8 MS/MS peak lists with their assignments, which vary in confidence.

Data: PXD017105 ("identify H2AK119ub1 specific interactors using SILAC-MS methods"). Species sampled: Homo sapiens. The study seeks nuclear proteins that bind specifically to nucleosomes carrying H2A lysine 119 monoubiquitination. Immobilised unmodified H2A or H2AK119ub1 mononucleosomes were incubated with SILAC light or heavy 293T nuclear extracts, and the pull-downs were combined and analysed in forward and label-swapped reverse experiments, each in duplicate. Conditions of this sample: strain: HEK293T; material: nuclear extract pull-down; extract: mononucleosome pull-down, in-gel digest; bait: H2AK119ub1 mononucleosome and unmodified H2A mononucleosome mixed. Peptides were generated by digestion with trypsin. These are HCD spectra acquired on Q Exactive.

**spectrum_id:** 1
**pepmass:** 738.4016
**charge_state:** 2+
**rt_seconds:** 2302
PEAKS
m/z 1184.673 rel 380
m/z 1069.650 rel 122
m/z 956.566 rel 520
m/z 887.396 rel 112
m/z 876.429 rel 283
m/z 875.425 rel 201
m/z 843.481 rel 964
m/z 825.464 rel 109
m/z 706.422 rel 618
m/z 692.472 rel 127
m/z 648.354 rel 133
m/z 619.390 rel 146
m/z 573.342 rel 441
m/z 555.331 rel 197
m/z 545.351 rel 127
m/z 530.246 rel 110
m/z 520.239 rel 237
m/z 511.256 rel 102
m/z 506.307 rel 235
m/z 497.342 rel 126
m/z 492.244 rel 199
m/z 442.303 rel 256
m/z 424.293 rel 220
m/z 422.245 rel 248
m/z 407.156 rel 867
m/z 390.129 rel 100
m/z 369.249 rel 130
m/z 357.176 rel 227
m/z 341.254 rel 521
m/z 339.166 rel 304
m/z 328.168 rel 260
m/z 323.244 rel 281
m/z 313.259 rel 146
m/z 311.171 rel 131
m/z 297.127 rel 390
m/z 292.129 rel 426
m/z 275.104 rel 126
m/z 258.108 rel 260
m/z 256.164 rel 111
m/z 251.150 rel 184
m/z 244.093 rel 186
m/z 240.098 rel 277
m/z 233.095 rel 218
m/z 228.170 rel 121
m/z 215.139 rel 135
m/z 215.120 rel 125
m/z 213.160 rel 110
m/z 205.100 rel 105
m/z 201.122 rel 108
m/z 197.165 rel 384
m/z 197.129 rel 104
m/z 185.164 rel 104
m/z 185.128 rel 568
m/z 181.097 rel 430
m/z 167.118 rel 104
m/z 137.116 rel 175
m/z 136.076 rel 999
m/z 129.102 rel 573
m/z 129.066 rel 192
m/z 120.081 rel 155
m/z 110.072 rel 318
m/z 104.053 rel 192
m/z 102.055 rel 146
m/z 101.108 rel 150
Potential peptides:
* YQDIIHSIHLAR[Label:13C(6)15N(4)] - 99%
Labelled peaks:
185.128: y1
256.164: y2
369.249: y3
506.307: y4
619.390: y5
706.422: y6
843.481: y7
422.245: y7²⁺
956.566: y8
1069.650: y9
1184.673: y10
292.129: b2
407.156: b3
520.239: b4
167.118: y1-H2O
825.464: y7-H2O
648.354: y11-NH3²⁺
275.104: b2-NH3
390.129: b3-NH3
492.244: a4
201.122: int(SI)
244.093: int(QD)
251.150: int(IH)
357.176: int(QDI)
110.072: immonium H
136.076: immonium Y

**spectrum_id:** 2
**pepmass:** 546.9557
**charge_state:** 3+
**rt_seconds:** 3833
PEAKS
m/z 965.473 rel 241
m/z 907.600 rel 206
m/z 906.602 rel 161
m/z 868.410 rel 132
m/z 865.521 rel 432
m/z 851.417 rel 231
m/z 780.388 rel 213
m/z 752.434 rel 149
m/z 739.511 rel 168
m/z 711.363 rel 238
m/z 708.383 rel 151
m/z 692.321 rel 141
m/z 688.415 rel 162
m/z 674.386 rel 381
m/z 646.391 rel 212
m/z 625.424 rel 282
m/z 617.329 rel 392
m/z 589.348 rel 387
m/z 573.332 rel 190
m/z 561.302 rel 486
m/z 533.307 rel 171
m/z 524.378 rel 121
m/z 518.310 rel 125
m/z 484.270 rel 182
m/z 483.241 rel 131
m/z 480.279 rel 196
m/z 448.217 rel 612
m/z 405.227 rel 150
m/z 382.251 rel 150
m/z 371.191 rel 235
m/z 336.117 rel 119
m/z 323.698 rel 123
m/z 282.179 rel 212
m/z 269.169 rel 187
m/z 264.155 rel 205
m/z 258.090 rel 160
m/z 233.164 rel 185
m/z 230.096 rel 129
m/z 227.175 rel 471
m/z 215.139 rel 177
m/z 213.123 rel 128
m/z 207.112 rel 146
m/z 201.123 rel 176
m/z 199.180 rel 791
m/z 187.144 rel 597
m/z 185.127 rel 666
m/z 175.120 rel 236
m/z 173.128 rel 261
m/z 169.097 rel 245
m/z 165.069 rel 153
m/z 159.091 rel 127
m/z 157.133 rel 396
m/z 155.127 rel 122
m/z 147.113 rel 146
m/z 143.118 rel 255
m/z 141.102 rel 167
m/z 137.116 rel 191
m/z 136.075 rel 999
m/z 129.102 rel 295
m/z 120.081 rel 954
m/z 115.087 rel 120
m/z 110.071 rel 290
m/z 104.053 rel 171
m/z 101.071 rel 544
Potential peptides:
* ALQSFIQAYATYPR[Label:13C(6)15N(4)] - 55%
Labelled peaks:
282.179: y2
617.329: y5
780.388: y6
851.417: y7
185.127: b2
157.133: a2
101.071: immonium Q
120.081: immonium F
136.075: immonium Y

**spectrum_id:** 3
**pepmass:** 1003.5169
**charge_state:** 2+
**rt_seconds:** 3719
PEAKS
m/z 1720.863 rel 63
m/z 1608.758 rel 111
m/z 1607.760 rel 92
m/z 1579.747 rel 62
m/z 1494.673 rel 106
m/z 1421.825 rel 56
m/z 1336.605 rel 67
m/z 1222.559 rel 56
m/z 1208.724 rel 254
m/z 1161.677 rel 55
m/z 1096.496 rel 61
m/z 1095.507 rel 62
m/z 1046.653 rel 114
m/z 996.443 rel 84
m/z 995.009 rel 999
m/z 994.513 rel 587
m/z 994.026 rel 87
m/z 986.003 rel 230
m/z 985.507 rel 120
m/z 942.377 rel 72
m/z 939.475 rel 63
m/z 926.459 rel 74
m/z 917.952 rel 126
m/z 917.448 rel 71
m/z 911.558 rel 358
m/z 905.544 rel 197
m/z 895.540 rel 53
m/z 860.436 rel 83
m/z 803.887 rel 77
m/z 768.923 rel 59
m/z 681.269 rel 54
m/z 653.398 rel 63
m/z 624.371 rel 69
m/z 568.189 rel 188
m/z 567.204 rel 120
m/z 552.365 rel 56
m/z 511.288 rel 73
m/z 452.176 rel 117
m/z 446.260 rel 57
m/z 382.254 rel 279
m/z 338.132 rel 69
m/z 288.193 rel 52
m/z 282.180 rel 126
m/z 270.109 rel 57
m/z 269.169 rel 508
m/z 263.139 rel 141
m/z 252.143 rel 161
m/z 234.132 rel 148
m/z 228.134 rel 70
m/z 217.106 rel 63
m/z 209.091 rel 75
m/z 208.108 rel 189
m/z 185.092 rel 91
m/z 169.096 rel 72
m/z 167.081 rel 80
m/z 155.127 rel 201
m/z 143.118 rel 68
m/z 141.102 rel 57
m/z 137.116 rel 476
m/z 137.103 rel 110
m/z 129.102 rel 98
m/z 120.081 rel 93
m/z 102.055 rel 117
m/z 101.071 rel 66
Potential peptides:
* QPEDDLFDR[Label:13C(6)15N(4)]LNTGILNK[Label:13C(6)15N(2)] - 99%
Labelled peaks:
155.127: y1
269.169: y2
382.254: y3
552.365: y5
653.398: y6
1046.653: y9
1161.677: y10
1421.825: y12
768.923: y13²⁺
939.475: y16²⁺
926.459: b16²⁺
137.116: y1-H2O
252.143: y2-NH3
208.108: b2-H2O
209.091: b2-NH3
338.132: b3-NH3
452.176: b4-H2O
567.204: b5-H2O
568.189: b5-NH3
681.269: b6-NH3
942.377: b8-H2O
1222.559: b10-NH3
1336.605: b11-NH3
1494.673: b13-NH3
1607.760: b14-NH3
803.887: b14-H2O²⁺
1720.863: b15-NH3
860.436: b15-H2O²⁺
917.448: b16-H2O²⁺
917.952: b16-NH3²⁺
101.071: a1
994.513: prec-H2O²⁺
995.009: prec-NH3²⁺
228.134: int(LN)
102.055: immonium E
120.081: immonium F
1608.758: b14-NH3+i

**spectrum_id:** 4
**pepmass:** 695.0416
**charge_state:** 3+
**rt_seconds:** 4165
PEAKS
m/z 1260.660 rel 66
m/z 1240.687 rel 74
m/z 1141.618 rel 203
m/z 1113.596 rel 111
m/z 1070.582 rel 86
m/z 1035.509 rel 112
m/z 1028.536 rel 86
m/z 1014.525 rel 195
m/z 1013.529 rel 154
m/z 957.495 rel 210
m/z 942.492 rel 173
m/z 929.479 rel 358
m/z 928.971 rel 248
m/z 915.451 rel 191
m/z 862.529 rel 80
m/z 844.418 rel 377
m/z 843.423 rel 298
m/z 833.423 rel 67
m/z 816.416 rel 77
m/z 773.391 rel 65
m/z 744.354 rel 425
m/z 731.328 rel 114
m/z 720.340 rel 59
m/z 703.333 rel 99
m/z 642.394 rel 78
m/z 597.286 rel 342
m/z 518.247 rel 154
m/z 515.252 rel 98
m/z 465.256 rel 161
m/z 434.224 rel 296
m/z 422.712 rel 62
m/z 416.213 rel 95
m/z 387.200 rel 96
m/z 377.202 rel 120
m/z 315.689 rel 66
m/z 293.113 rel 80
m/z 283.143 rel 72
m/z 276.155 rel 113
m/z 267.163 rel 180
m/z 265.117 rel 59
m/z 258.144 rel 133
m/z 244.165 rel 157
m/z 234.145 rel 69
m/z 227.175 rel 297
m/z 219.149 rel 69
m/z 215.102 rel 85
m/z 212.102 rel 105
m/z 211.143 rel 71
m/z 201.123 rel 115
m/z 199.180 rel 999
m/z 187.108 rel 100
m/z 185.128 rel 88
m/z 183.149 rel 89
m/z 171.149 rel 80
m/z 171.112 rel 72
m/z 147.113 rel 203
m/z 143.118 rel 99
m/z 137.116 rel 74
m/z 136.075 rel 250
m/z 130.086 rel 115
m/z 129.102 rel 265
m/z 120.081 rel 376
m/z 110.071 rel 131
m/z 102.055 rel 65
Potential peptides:
* IISSD[Carbamidomethyl]RDLLAVVFYGTEK - 35%
* IISSDRD[Carbamidomethyl]LLAVVFYGTEK - 35%
Labelled peaks for the first candidate:
147.113: y1
276.155: y2
377.202: y3
434.224: y4
597.286: y5
744.354: y6
843.423: y7
942.492: y8
1013.529: y9
928.971: y16²⁺
227.175: b2
844.418: b7
422.712: b7²⁺
957.495: b8
1070.582: b9
1141.618: b10
1240.687: b11
129.102: y1-H2O
130.086: y1-NH3
258.144: y2-H2O
416.213: y4-H2O
833.423: y14-NH3²⁺
199.180: a2
816.416: a7
143.118: int(AV-CO)
171.112: int(AV)
185.128: int(LA)
201.123: int(IS)
102.055: immonium E
120.081: immonium F
136.075: immonium Y
929.479: y16²⁺+i
1014.525: y9+i

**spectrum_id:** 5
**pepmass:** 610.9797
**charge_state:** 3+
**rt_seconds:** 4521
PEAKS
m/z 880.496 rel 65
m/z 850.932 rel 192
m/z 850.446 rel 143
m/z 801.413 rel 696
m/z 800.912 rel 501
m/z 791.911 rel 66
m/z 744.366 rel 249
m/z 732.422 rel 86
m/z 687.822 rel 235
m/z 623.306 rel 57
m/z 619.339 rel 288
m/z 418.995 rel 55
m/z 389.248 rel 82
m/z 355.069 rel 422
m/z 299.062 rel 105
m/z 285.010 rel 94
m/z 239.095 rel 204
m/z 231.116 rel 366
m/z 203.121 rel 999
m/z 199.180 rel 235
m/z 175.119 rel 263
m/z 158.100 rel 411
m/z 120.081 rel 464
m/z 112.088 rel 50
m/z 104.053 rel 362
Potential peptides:
* MVLLESEQFLTELTR plus a sodium ion in place of a proton (+21.982 Da), site not determined - 90%
Labelled peaks:
175.119: y1
389.248: y3
619.339: y5
732.422: y6
623.306: y10²⁺
687.822: y11²⁺
744.366: y12²⁺
800.912: y13²⁺
850.446: y14²⁺
231.116: b2
791.911: y13-H2O²⁺
203.121: a2
104.053: immonium M
112.088: immonium R-NH3
120.081: immonium F
801.413: y13²⁺+i

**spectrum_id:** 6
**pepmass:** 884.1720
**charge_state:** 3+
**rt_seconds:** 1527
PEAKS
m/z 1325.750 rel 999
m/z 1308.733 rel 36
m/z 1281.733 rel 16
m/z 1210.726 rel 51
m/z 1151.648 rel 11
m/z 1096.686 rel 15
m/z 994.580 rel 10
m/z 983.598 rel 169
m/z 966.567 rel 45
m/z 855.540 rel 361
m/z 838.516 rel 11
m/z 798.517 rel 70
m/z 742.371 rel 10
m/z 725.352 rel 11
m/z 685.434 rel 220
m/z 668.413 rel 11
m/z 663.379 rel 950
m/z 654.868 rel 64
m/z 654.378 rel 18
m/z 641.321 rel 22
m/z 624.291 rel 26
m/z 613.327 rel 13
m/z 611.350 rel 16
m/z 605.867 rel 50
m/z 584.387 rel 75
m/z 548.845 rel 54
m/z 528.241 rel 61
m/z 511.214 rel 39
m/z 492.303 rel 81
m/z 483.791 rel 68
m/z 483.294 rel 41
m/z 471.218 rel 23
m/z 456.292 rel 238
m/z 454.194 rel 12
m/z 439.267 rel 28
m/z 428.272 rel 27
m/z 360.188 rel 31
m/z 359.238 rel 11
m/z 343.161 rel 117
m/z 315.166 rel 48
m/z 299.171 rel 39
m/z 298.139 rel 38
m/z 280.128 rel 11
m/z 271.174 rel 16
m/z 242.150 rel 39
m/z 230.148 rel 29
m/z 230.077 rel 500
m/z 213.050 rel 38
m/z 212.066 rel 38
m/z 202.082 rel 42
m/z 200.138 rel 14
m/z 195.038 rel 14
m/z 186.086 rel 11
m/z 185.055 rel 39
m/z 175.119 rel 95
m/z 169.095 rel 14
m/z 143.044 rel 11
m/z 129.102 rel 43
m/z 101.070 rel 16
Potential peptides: unassigned

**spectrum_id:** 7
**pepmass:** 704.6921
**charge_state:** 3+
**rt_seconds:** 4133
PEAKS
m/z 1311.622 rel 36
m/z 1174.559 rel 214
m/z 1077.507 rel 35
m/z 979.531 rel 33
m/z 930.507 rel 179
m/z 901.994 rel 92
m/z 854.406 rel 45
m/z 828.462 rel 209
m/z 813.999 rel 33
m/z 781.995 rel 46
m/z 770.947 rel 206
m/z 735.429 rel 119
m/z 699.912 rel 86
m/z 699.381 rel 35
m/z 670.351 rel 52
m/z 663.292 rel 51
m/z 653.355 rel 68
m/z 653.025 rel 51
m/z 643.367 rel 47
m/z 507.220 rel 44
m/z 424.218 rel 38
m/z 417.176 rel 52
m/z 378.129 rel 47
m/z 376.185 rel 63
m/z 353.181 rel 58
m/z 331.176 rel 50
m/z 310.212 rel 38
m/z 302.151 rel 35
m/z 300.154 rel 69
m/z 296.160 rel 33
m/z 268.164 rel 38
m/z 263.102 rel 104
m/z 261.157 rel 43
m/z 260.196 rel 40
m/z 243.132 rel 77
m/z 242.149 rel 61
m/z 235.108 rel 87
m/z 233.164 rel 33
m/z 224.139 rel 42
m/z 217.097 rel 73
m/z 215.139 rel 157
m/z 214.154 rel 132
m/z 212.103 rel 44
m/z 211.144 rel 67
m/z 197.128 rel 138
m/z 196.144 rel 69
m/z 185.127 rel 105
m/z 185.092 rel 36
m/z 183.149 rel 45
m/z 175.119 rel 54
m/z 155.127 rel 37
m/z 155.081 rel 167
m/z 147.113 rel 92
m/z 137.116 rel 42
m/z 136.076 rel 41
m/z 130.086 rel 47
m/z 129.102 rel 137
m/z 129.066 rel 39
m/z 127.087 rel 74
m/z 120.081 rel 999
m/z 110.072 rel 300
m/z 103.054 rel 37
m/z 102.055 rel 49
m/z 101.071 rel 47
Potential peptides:
* QLFLDAIHPTEAIFSEDR[Label:13C(6)15N(4)] - 90%
Labelled peaks:
185.127: y1
300.154: y2
663.292: y5
1077.507: y9
1174.559: y10
1311.622: y11
242.149: b2
224.139: b2-H2O
670.351: b6-H2O
101.071: a1
214.154: a2
376.185: int(FLD)
102.055: immonium E
110.072: immonium H
120.081: immonium F

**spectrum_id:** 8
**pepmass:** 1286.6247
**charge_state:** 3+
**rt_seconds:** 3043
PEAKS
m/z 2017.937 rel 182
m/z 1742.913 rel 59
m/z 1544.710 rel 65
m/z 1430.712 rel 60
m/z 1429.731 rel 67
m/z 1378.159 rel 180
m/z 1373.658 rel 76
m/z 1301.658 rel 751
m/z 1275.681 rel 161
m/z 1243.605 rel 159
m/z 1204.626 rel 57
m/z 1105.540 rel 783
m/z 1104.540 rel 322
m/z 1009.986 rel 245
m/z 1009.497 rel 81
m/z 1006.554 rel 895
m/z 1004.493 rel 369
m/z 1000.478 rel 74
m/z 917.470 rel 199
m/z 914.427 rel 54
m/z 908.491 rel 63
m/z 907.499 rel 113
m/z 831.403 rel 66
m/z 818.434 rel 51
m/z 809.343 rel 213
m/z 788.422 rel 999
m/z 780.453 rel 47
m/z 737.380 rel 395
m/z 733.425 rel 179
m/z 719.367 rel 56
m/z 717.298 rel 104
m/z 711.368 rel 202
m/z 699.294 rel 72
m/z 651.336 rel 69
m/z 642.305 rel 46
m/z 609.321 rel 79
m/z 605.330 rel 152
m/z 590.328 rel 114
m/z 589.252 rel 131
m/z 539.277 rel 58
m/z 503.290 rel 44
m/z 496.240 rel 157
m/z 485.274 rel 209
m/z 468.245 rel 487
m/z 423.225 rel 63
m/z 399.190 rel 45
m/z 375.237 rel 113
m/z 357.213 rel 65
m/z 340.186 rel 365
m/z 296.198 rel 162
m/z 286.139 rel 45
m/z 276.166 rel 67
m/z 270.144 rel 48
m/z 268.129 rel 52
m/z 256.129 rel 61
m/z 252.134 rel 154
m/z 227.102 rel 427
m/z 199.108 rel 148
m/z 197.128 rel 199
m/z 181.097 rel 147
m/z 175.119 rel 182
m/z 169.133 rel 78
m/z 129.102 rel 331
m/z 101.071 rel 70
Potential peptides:
* S[Phospho]SVKTPEPVVPTAPELQPSTSTDQPVTSEPTSQVTR - 35%
* SSVKT[Phospho]PEPVVPTAPELQPSTSTDQPVTSEPTSQVTR - 35%
* SS[Phospho]VKTPEPVVPTAPELQPSTSTDQPVTSEPTSQVTR - 30%
Labelled peaks for the first candidate:
175.119: y1
276.166: y2
375.237: y3
503.290: y4
590.328: y5
788.422: y7
917.470: y8
1004.493: y9
1105.540: y10
1204.626: y11
1301.658: y12
651.336: y12²⁺
1429.731: y13
2017.937: y19
1009.497: y19²⁺
809.343: b7
1104.540: b10
1373.658: b13
1000.478: y19-H2O²⁺
256.129: b3-H3PO4
485.274: b5-H3PO4
711.368: b7-H3PO4
907.499: b9-H3PO4
1006.554: b10-H3PO4
1275.681: b13-H3PO4
1742.913: b17-H3PO4
169.133: int(PV-CO)
181.097: int(TP-H2O)
197.128: int(PV)
199.108: int(TP)
227.102: int(PE)
252.134: int(PTA-H2O)
268.129: int(PST-H2O)
270.144: int(PTA)
286.139: int(PST)
296.198: int(PVV)
340.186: int(PEL)
399.190: int(TAPE)
423.225: int(PEPV)
468.245: int(PELQ)
496.240: int(PTAPE)
609.321: int(PTAPEL)
101.071: immonium Q